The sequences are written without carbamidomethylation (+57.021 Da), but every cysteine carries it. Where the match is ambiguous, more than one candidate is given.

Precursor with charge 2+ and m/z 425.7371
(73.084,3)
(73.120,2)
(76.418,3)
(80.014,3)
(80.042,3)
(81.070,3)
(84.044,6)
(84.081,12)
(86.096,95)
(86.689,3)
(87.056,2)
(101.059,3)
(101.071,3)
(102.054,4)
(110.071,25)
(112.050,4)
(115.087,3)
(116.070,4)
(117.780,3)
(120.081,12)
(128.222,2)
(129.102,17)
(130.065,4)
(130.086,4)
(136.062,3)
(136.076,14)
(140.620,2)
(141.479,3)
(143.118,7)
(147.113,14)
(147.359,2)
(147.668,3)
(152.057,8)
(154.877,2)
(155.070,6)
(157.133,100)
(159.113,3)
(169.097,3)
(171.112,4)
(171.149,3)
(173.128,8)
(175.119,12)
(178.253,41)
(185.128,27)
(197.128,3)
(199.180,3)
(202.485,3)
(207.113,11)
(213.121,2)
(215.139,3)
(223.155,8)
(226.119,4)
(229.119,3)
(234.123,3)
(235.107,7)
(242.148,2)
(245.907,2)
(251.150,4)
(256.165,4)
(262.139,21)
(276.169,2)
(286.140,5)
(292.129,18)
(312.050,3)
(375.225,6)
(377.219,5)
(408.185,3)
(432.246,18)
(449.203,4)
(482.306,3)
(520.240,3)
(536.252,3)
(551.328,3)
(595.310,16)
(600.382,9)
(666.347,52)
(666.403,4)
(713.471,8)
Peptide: ALAYGLDK (prob. 0.50) or AIAYGLDK (prob. 0.50)
The sequence fits with Ile and with Leu.
Peak annotations for the first candidate: 84.081: Imm-K-NH3, 86.096: Imm-L/I, 129.102: y1-H2O, 130.086: y1-NH3, 136.076: Imm-Y, 143.118: GL-CO internal, 147.113: y1, 157.133: a2, 171.112: GL internal, 185.128: b2, 207.113: AY-CO internal, 229.119: LD internal, 235.107: AY internal, 256.165: b3, 262.139: y2, 286.140: GLD internal, 292.129: AYG internal, 375.225: y3, 432.246: y4, 449.203: YGLD internal, 595.310: y5, 666.347: y6

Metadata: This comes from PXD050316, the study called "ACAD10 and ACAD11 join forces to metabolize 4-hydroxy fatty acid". This one is from Homo sapiens. enzyme=trypsin. MS instrument: Orbitrap Fusion Lumos | fragmentation: HCD.